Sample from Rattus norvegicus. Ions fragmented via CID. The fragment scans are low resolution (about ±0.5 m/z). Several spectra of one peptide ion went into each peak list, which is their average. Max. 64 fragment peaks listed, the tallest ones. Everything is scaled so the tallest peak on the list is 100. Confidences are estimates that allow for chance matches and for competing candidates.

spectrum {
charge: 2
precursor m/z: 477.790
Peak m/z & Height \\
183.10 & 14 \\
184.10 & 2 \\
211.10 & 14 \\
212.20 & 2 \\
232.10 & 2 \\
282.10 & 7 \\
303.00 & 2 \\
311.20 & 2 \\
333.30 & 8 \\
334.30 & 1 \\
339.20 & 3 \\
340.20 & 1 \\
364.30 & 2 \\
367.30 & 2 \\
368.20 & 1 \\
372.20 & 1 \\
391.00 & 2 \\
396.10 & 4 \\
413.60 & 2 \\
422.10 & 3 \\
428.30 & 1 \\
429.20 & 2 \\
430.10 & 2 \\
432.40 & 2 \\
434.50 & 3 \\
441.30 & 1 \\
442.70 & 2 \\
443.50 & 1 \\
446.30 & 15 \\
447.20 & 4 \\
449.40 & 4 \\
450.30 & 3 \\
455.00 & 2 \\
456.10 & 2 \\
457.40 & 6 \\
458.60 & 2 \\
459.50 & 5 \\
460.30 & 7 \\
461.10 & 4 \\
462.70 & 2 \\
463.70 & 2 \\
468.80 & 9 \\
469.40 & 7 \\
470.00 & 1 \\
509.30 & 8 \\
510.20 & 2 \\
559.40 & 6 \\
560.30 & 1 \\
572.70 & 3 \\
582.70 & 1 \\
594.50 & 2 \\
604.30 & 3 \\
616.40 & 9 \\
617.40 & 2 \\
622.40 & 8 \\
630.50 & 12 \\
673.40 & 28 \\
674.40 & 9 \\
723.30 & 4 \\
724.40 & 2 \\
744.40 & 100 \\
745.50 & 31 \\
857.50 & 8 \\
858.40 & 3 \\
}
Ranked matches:
- PLAGGLLTGR (99%)
From protein: Aldo-keto reductase family 7 member A3 (Akr7a3, P38918) | Organism: Rattus norvegicus
Fragment ions: 183.10 is a(2) | 211.10 is b(2) | 232.10 is y(2) | 282.10 is b(3) | 333.30 is y(3) | 339.20 is b(4) | 396.10 is b(5) | 446.30 is y(4) | 447.20 is y(4) 13C | 468.80 is precursor-H2O^2 | 509.30 is b(6) | 510.20 is b(6) 13C | 559.40 is y(5) | 560.30 is y(5) 13C | 604.30 is b(7)-H2O | 616.40 is y(6) | 617.40 is y(6) 13C | 622.40 is b(7) | 673.40 is y(7) | 674.40 is y(7) 13C | 723.30 is b(8) | 724.40 is b(8) 13C | 744.40 is y(8) | 745.50 is y(8) 13C | 857.50 is y(9) | 858.40 is y(9) 13C